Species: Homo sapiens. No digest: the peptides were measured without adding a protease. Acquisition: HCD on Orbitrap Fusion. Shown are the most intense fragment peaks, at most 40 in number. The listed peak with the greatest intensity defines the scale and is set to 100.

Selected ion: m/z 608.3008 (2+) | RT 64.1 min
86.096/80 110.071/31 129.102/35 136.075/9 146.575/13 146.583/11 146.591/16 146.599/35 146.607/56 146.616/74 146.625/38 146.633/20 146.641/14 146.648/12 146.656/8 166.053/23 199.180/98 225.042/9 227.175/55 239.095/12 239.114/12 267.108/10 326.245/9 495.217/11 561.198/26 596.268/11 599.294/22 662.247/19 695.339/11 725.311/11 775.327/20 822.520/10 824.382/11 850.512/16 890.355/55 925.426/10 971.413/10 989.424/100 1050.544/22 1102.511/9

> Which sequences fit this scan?
LLVDLTHEEM(ox)
Chance of being right: 99%

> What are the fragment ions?
86.096 imm(L/I) | 110.071 imm(H) | 166.053 y1 | 199.180 a2 | 227.175 b2 | 239.114 int(TH) | 267.108 int(HE) | 326.245 b3 | 495.217 y8²⁺ | 561.198 y4 | 599.294 parent-H2O²⁺ | 662.247 y5 | 775.327 y6 | 890.355 y7 | 925.426 y8-CH4SO | 971.413 y8-H2O | 989.424 y8 | 1050.544 b9 | 1102.511 y9

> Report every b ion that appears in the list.
b2, b3 and b9.